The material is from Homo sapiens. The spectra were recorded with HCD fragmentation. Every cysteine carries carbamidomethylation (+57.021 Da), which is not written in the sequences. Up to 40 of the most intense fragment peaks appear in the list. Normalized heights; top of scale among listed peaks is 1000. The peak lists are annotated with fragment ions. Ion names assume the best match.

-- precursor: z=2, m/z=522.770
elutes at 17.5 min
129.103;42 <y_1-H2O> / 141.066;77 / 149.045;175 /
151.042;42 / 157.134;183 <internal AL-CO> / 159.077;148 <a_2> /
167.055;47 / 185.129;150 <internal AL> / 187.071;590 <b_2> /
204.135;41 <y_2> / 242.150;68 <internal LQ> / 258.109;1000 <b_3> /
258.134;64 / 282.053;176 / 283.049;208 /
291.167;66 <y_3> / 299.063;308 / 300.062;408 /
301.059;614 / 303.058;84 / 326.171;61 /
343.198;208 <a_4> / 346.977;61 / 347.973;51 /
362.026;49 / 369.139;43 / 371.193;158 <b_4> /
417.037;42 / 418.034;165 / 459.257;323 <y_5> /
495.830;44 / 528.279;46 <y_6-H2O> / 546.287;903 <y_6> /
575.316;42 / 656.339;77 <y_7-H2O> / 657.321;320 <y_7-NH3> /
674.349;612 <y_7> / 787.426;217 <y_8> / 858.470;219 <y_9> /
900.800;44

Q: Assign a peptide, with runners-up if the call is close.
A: GEALQSPASGK, very high, 99%

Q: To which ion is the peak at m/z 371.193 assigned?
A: mz=371.193; ion=b_4; description=the first 4 residues (GEAL), charge 1+

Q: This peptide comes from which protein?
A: Outer dynein arm-docking complex subunit 4 (ODAD4, Q96NG3), residues 556 to 566.

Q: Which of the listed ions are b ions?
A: b2, b3 and b4.